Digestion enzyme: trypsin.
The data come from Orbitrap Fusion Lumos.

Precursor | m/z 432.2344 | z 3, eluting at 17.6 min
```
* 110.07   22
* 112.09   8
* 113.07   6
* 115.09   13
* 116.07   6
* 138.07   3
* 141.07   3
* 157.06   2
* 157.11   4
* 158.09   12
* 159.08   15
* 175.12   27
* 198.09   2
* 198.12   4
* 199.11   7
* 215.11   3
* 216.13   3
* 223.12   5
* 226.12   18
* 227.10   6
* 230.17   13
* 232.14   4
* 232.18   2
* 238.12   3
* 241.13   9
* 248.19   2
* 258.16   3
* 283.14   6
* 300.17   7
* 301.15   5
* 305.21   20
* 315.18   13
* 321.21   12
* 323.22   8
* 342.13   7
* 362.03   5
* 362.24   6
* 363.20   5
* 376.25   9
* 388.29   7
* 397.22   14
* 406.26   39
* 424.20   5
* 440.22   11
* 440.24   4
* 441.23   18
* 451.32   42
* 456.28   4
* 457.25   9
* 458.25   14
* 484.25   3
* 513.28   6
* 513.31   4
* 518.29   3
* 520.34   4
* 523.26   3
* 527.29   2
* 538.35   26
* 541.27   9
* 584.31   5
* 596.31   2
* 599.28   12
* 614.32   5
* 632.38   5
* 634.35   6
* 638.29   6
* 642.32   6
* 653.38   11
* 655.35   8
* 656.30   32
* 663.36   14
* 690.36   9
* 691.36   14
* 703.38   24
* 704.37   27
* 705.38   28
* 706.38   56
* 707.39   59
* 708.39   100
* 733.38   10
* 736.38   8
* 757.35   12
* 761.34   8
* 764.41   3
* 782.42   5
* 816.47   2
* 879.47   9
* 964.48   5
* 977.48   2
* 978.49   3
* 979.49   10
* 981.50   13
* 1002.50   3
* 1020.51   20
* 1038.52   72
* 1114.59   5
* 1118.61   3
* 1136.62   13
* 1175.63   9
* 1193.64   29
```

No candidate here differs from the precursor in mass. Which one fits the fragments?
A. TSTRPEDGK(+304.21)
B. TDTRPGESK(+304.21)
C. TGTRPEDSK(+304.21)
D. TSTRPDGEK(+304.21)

Answer: C, TGTRPEDSK(+304.21). A count of matched b and y ions gives 2 for A, 4 for B, 13 for C and 2 for D.

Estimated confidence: 0.99
Labelled peaks:
112.09,Imm-R-NH3
141.07,b2-H2O
159.08,b2
305.21,tag ion
440.24,y5^2+
451.32,y1
513.28,b5
518.29,y6^2+
520.34,y2-H2O
538.35,y2
614.32,a6
642.32,b6
653.38,y3
757.35,b7
764.41,y4-H2O
782.42,y4
879.47,y5
1118.61,y7-H2O
1136.62,y7
1175.63,y8-H2O
1193.64,y8